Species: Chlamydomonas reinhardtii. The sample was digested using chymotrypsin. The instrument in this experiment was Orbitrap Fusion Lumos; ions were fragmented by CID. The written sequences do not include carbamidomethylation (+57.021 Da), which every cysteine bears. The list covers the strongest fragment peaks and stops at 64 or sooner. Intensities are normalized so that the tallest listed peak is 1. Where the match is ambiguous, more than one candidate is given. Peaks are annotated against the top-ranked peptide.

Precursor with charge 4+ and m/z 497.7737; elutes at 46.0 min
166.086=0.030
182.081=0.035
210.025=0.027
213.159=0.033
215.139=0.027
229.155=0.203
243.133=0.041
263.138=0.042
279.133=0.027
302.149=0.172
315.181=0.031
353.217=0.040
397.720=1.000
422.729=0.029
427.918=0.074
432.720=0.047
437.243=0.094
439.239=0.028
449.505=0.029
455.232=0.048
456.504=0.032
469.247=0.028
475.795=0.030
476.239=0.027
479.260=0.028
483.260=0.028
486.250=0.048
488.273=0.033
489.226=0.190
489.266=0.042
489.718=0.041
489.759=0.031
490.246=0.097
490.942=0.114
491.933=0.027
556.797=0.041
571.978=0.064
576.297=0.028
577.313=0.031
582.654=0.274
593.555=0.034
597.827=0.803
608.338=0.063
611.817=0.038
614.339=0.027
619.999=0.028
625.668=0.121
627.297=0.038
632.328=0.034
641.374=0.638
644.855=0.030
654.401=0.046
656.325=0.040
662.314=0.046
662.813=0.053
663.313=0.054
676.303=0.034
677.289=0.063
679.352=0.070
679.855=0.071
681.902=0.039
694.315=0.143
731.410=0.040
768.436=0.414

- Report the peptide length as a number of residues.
  Its length is 17 residues.

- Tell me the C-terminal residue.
  Phenylalanine, written F.

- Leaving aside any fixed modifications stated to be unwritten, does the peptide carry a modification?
  The answer is no.

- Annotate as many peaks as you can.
    166.086 y1
  397.720 y6^2
  455.232 y7^2
  576.297 y9^2
  611.817 y10^2
  483.260 y12^3
  582.654 y15^3
  437.243 y15^4
  625.668 y16^3
  243.133 b2
  475.795 b9^2
  597.827 b11^2
  608.338 b16^3
  215.139 a2

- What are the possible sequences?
  LEARAPKAIEDAKRCLF
Conf.: very high, 99%